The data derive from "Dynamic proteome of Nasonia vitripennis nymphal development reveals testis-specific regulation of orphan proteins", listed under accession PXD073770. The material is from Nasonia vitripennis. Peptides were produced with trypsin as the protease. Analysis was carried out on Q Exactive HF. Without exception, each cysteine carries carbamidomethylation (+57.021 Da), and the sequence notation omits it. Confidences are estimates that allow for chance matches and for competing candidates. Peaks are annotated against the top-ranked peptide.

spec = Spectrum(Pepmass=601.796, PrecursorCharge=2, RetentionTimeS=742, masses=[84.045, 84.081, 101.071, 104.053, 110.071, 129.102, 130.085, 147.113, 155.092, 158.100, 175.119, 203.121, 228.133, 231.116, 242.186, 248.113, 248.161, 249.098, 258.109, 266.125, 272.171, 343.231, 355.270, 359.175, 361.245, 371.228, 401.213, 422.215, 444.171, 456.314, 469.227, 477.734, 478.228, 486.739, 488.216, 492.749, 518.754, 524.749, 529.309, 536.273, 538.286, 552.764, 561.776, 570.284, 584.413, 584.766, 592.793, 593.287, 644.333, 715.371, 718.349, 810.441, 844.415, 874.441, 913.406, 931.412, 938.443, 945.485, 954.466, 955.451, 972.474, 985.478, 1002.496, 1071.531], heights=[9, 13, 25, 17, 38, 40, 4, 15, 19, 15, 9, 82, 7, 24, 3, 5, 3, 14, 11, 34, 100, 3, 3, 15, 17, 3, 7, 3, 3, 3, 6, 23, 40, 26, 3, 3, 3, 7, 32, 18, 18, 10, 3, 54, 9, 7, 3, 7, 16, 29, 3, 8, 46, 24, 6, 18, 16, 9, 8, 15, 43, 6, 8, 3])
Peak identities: y1 (175.119), y2 (272.171), y3 (401.213), y4 (529.309), y5 (644.333), y6 (715.371), y7 (844.415), y8 (972.474), y8^2+ (486.739), y9^2+ (536.273), b2 (231.116), b3 (359.175), b4 (488.216), b8 (931.412), y8-H2O (954.466), y8-NH3 (955.451), y8-H2O^2+ (477.734), y8-NH3^2+ (478.228), b8-H2O (913.406), a2 (203.121), p-H2O^2+ (592.793), internal VQ (228.133), internal QE (258.109), internal QEAD (444.171), imm E-H2O (84.045), imm K-NH3 (84.081), imm Q (101.071), imm M (104.053)
Candidate: MVQEADKEPR (confidence 99%)
Mods: none | Chemical formula: C49H83N15O18S | Calculated mass: 1201.5761 Da | Share of listed intensity explained: 60%